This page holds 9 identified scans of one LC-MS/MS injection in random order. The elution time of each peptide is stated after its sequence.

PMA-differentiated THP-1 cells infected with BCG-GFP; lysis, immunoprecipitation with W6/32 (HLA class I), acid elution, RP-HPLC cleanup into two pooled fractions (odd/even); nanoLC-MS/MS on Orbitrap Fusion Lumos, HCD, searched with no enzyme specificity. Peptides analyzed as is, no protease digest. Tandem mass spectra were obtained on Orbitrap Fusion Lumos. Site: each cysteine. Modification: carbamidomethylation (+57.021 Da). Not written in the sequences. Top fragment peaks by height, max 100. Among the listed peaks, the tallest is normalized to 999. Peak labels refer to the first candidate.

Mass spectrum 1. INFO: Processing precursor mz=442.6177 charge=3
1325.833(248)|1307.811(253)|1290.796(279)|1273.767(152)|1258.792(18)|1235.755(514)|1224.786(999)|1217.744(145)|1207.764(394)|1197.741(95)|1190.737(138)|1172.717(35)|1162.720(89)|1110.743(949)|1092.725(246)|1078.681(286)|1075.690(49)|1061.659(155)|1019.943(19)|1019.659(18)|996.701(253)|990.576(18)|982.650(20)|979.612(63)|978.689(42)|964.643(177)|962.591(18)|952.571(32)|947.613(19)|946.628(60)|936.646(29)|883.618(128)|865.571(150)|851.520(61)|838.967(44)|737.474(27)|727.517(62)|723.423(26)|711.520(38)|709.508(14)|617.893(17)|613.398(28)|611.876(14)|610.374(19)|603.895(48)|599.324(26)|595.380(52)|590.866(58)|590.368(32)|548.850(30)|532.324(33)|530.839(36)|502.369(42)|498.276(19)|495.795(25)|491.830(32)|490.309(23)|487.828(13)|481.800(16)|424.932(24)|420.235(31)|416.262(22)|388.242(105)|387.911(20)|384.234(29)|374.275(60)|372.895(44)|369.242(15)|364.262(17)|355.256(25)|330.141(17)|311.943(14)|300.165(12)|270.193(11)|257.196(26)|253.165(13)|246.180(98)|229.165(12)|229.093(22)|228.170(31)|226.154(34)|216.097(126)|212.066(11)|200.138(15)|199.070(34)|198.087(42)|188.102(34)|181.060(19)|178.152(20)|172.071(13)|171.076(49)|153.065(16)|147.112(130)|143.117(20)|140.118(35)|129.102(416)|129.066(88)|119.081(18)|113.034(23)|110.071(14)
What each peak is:
* 147.112 = y1 +K
* 246.180 = y2 +V
* 374.275 = y3 +K
* 502.369 = y4 +K
* 727.517 = y6 +PK
* 364.262 = y6(2+)
* 883.618 = y7 +R
* 996.701 = y8 +L
* 1110.743 = y9 +N
* 1224.786 = y10 +N
* 216.097 = b2 +TN
* 330.141 = b3 +N
* 599.324 = b5 +LR
* 300.165 = b5(2+)
* 952.571 = b8 +PKK
* 590.368 = b10(2+) +KV
* 129.102 = y1-H2O
* 228.170 = y2-H2O
* 1207.764 = y10-NH3
* 198.087 = b2-H2O
* 199.070 = b2-NH3
* 532.324 = b9-NH3(2+)
* 188.102 = a2
* 1325.833 = prec
* 226.154 = int. PK
* 229.093 = int. NN
* 257.196 = int. KK
* 270.193 = int. LR
* 384.234 = int. NLR
* 498.276 = int. NNLR
Suggested sequence: TNNLRPKKKVK [99%]
Elution time: 20.5 minutes

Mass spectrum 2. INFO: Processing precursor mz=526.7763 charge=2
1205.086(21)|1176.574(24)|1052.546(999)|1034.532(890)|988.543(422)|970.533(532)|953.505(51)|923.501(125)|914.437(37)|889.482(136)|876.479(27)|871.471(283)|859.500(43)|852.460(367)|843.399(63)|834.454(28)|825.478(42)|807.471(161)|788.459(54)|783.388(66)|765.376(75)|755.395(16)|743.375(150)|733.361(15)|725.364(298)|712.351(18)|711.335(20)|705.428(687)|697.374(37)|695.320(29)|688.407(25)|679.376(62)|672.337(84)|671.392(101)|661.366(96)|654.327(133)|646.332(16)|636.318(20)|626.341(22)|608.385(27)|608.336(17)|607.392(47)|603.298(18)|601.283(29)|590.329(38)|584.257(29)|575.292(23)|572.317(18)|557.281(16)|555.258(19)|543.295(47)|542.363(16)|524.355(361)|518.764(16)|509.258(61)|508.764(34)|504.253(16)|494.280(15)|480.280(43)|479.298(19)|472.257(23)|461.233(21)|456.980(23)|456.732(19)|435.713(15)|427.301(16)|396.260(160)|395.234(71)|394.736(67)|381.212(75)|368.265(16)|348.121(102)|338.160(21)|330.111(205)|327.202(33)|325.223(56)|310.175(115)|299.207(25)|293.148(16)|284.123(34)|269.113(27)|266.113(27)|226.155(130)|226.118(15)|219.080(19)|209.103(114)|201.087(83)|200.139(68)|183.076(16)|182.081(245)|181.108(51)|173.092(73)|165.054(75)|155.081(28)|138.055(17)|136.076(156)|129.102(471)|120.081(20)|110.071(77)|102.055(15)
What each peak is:
* 182.081 = y1 +Y
* 310.175 = y2 +K
* 381.212 = y3 +A
* 480.280 = y4 +V
* 705.428 = y6 +PK
* 852.460 = y7 +M[+15.9949]
* 923.501 = y8 +A
* 201.087 = b2 +EA
* 348.121 = b3 +M[+15.9949]
* 672.337 = b6 +PKV
* 743.375 = b7 +A
* 871.471 = b8 +K
* 293.148 = y2-NH3
* 688.407 = y6-NH3
* 859.500 = y8-CH4SO
* 183.076 = b2-H2O
* 284.123 = b3-CH4SO
* 330.111 = b3-H2O
* 555.258 = b5-H2O
* 608.336 = b6-CH4SO
* 654.327 = b6-H2O
* 679.376 = b7-CH4SO
* 725.364 = b7-H2O
* 807.471 = b8-CH4SO
* 102.055 = a1
* 173.092 = a2
* 1052.546 = prec
* 299.207 = int. KVA
* 325.223 = int. PKV
* 396.260 = int. PKVA
* 427.301 = int. KVAK
* 472.257 = int. M[+15.9949]PKV
* 524.355 = int. PKVAK
* 136.076 = immonium Y
Suggested sequence: EAM[+15.9949]PKVAKY [99%]
Elution time: 28.0 minutes

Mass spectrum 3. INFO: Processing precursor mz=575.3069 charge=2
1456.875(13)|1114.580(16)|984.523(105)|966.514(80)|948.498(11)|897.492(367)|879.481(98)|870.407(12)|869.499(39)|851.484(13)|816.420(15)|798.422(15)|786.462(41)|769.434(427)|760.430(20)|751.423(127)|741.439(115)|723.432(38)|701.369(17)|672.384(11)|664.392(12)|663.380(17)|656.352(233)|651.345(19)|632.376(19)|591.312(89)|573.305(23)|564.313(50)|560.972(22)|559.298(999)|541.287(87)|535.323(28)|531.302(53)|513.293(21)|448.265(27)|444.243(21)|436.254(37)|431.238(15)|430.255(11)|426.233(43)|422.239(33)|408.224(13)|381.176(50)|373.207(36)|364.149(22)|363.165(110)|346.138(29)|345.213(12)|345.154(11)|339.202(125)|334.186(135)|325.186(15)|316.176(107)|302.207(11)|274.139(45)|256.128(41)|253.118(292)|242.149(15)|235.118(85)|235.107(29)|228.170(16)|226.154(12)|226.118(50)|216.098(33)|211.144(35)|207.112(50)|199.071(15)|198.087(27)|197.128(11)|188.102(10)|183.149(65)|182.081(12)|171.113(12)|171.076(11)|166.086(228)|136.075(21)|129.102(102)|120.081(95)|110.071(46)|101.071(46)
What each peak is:
* 166.086 = y1 +F
* 253.118 = y2 +S
* 381.176 = y3 +Q
* 591.312 = y5 +PL
* 816.420 = y7 +PQ
* 235.118 = b2 +HP
* 334.186 = b3 +V
* 431.238 = b4 +P
* 559.298 = b5 +Q
* 656.352 = b6 +P
* 769.434 = b7 +L
* 897.492 = b8 +Q
* 984.523 = b9 +S
* 235.107 = y2-H2O
* 363.165 = y3-H2O
* 364.149 = y3-NH3
* 573.305 = y5-H2O
* 316.176 = b3-H2O
* 541.287 = b5-H2O
* 751.423 = b7-H2O
* 879.481 = b8-H2O
* 966.514 = b9-H2O
* 531.302 = a5
* 741.439 = a7
* 869.499 = a8
* 183.149 = int. PL-CO
* 188.102 = int. QS-CO
* 197.128 = int. PV
* 198.087 = int. QS-H2O
* 211.144 = int. PL
* 216.098 = int. QS
* 226.118 = int. PQ
* 242.149 = int. LQ
* 325.186 = int. VPQ
* 339.202 = int. QPL
* 422.239 = int. PVPQ
* 426.233 = int. PLQS
* 436.254 = int. PQPL
* 564.313 = int. PQPLQ
* 632.376 = int. PVPQPL
* 651.345 = int. PQPLQS
* 101.071 = immonium Q
* 110.071 = immonium H
* 120.081 = immonium F
Suggested sequence: HPVPQPLQSF [99%]
Elution time: 56.1 minutes

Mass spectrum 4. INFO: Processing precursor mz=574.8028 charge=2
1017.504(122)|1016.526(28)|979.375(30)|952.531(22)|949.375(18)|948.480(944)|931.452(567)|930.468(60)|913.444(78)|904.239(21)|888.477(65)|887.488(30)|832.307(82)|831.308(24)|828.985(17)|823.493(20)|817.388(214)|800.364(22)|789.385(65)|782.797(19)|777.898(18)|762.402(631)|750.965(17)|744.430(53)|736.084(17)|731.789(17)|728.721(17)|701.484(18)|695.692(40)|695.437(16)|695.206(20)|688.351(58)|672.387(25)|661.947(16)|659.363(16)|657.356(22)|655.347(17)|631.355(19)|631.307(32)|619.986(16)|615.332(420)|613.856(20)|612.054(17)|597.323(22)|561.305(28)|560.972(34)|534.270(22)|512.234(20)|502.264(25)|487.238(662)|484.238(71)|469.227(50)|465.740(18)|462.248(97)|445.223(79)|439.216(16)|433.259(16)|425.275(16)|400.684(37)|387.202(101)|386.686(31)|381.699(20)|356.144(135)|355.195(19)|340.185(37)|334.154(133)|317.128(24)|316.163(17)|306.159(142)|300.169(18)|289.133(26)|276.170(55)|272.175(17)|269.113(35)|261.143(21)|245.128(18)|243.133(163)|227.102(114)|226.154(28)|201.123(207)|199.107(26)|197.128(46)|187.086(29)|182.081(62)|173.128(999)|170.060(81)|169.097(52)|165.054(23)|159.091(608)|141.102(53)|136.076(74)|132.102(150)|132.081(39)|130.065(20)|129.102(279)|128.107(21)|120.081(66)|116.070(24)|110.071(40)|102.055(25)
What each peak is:
* 132.102 = y1 +L
* 261.143 = y2 +E
* 487.238 = y4 +PE
* 615.332 = y5 +K
* 762.402 = y6 +F
* 948.480 = y7 +W
* 201.123 = b2 +SL
* 387.202 = b3 +W
* 534.270 = b4 +F
* 1017.504 = b8
* 243.133 = y2-H2O
* 469.227 = y4-H2O
* 597.323 = y5-H2O
* 930.468 = y7-H2O
* 931.452 = y7-NH3
* 465.740 = y7-H2O(2+)
* 173.128 = a2
* 199.107 = int. PE-CO
* 226.154 = int. KP
* 227.102 = int. PE
* 272.175 = int. LW-CO
* 276.170 = int. FK
* 300.169 = int. LW
* 306.159 = int. WF-CO
* 334.154 = int. WF
* 355.195 = int. KPE
* 356.144 = int. PEE
* 462.248 = int. WFK
* 484.238 = int. KPEE
* 502.264 = int. FKPE
* 102.055 = immonium E
* 120.081 = immonium F
* 159.091 = immonium W
Suggested sequence: SLWFKPEEL [99%]
Elution time: 75.4 minutes

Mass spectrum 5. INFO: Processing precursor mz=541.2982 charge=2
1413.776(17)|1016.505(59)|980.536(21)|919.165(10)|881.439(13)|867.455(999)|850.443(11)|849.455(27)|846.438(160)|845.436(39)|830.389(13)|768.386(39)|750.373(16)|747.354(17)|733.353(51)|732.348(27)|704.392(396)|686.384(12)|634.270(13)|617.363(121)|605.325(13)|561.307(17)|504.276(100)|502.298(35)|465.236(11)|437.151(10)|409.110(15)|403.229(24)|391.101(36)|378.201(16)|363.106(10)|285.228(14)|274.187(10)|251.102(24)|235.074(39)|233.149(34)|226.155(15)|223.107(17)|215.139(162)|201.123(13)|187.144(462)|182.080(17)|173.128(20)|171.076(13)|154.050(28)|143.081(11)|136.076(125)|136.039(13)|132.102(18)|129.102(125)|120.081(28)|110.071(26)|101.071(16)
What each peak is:
* 274.187 = y2 +RV
* 403.229 = y3 +E
* 504.276 = y4 +T
* 617.363 = y5 +L
* 704.392 = y6 +S
* 867.455 = y7 +Y
* 980.536 = y8 +L
* 215.139 = b2 +TL
* 378.201 = b3 +Y
* 465.236 = b4 +S
* 686.384 = y6-H2O
* 187.144 = a2
* 173.128 = int. SL-CO
* 201.123 = int. SL
* 223.107 = int. YS-CO
* 251.102 = int. YS
* 136.076 = immonium Y
Suggested sequence: TLYSLTERV [99%]
Elution time: 57.1 minutes

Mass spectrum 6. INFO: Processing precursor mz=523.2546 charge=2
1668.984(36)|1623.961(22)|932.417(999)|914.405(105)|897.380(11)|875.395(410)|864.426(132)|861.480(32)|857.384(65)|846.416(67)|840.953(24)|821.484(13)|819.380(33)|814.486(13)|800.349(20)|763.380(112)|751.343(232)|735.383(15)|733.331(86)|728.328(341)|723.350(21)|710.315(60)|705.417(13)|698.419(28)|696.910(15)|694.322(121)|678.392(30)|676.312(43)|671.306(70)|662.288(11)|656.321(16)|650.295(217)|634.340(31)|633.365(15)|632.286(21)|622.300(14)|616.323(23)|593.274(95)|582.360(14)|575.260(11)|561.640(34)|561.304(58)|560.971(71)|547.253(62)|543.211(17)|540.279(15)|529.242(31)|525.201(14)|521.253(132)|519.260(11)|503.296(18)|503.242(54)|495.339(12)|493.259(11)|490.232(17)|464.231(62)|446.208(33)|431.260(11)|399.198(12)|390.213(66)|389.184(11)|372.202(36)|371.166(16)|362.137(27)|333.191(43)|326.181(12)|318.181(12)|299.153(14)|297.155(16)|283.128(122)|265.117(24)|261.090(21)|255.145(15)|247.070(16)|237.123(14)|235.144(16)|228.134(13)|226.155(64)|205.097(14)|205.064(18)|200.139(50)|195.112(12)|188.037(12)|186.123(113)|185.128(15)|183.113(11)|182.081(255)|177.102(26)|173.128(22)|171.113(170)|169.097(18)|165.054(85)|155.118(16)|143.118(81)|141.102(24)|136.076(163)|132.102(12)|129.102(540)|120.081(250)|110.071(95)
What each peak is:
* 182.081 = y1 +Y
* 283.128 = y2 +T
* 543.211 = y4 +ME
* 671.306 = y5 +K
* 728.328 = y6 +G
* 875.395 = y7 +F
* 932.417 = y8 +G
* 171.113 = b2 +IG
* 318.181 = b3 +F
* 503.296 = b5 +GK
* 634.340 = b6 +M
* 763.380 = b7 +E
* 864.426 = b8 +T
* 265.117 = y2-H2O
* 525.201 = y4-H2O
* 710.315 = y6-H2O
* 857.384 = y7-H2O
* 914.405 = y8-H2O
* 616.323 = b6-H2O
* 846.416 = b8-H2O
* 143.118 = a2
* 735.383 = a7
* 177.102 = int. GF-CO
* 186.123 = int. GK
* 205.097 = int. GF
* 261.090 = int. ME
* 333.191 = int. FGK
* 362.137 = int. MET
* 389.184 = int. KME
* 390.213 = int. GFGK
* 446.208 = int. GKME
* 464.231 = int. FGKM
* 490.232 = int. KMET
* 120.081 = immonium F
* 136.076 = immonium Y
Suggested sequence: IGFGKMETY [99%]
Elution time: 56.0 minutes

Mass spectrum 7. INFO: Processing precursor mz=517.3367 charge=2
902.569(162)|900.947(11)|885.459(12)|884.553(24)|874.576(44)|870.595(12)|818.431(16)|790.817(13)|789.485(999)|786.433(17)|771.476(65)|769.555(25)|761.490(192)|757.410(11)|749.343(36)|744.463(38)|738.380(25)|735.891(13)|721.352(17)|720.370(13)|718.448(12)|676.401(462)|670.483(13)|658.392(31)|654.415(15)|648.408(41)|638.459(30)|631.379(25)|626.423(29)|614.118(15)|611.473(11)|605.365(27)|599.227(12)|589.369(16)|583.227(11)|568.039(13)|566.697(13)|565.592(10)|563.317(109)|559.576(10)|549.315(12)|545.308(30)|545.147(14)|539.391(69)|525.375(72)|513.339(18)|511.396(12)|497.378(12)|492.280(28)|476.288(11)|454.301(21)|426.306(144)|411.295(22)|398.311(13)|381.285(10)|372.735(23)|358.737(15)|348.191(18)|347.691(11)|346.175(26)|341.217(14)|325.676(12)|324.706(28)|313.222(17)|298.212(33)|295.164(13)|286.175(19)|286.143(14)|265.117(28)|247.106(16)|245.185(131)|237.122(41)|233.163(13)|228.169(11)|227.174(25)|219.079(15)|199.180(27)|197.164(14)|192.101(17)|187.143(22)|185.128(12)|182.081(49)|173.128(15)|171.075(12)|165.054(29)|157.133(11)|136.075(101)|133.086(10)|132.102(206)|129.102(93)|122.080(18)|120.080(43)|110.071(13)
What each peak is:
* 132.102 = y1 +L
* 245.185 = y2 +I
* 670.483 = y6
* 769.555 = y7 +V
* 870.595 = y8 +T
* 265.117 = b2 +YT
* 492.280 = b4 +VK
* 563.317 = b5 +A
* 676.401 = b6 +I
* 789.485 = b7 +L
* 902.569 = b8 +I
* 227.174 = y2-H2O
* 247.106 = b2-H2O
* 346.175 = b3-H2O
* 545.308 = b5-H2O
* 658.392 = b6-H2O
* 771.476 = b7-H2O
* 884.553 = b8-H2O
* 237.122 = a2
* 648.408 = a6
* 761.490 = a7
* 874.576 = a8
* 157.133 = int. AI-CO
* 185.128 = int. AI
* 228.169 = int. VK
* 298.212 = int. AIL
* 313.222 = int. KAI
* 411.295 = int. AILI
* 426.306 = int. KAIL
* 136.075 = immonium Y
Suggested sequence: YTVKAILIL [99%]
Elution time: 76.9 minutes

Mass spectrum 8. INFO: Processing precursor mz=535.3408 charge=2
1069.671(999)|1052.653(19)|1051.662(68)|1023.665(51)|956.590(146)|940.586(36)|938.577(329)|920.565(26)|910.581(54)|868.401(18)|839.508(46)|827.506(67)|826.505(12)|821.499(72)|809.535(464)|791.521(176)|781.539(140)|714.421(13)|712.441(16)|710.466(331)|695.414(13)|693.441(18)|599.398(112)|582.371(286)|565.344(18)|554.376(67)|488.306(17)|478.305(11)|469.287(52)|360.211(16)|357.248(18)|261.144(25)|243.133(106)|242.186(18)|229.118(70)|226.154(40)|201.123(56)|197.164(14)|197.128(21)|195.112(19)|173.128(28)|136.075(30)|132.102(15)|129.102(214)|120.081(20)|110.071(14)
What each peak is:
* 132.102 = y1 +L
* 261.144 = y2 +E
* 360.211 = y3 +V
* 488.306 = y4 +K
* 469.287 = b4
* 582.371 = b5 +L
* 710.466 = b6 +K
* 809.535 = b7 +V
* 938.577 = b8 +E
* 243.133 = y2-H2O
* 565.344 = b5-NH3
* 693.441 = b6-NH3
* 791.521 = b7-H2O
* 920.565 = b8-H2O
* 554.376 = a5
* 781.539 = a7
* 910.581 = a8
* 1069.671 = prec
* 201.123 = int. VE-CO
* 229.118 = int. VE
* 242.186 = int. LK
Suggested sequence: RLAQLKVEL [85%] / QRIALKVEL [15%]
Different peptides fit this precursor.
Elution time: 49.9 minutes

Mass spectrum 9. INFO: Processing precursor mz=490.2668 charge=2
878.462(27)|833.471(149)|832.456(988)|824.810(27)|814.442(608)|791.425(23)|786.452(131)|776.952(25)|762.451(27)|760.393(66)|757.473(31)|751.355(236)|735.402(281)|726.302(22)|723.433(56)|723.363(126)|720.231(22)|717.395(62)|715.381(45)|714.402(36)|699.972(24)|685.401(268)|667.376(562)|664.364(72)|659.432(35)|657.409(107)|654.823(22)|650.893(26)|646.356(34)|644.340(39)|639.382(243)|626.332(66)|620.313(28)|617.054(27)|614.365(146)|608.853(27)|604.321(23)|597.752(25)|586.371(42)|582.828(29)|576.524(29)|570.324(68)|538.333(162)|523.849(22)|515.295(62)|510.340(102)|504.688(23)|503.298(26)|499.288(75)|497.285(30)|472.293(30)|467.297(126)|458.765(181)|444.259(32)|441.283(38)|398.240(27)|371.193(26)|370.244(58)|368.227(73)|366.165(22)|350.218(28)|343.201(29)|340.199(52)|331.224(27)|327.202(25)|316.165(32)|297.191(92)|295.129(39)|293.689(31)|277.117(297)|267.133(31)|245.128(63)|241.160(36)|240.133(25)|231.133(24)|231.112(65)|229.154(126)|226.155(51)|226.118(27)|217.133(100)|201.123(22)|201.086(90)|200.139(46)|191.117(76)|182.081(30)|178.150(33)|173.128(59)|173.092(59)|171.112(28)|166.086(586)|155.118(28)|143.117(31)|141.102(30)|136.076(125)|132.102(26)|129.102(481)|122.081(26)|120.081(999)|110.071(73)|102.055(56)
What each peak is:
* 166.086 = y1 +F
* 295.129 = y2 +E
* 366.165 = y3 +A
* 664.364 = y6 +KAV
* 735.402 = y7 +A
* 832.456 = y8 +P
* 245.128 = b2 +FP
* 316.165 = b3 +A
* 444.259 = b4 +K
* 515.295 = b5 +A
* 614.365 = b6 +V
* 685.401 = b7 +A
* 343.201 = b7(2+)
* 814.442 = b8 +E
* 277.117 = y2-H2O
* 646.356 = y6-H2O
* 717.395 = y7-H2O
* 497.285 = b5-H2O
* 217.133 = a2
* 586.371 = a6
* 657.409 = a7
* 786.452 = a8
* 143.117 = int. AV-CO
* 171.112 = int. AV
* 173.092 = int. AE-CO
* 200.139 = int. AK
* 201.086 = int. AE
* 297.191 = int. PAK
* 368.227 = int. PAKA
* 370.244 = int. AKAV
* 371.193 = int. AVAE
* 467.297 = int. PAKAV
* 538.333 = int. PAKAVA
* 102.055 = immonium E
* 120.081 = immonium F
Suggested sequence: FPAKAVAEF [99%]
Elution time: 54.3 minutes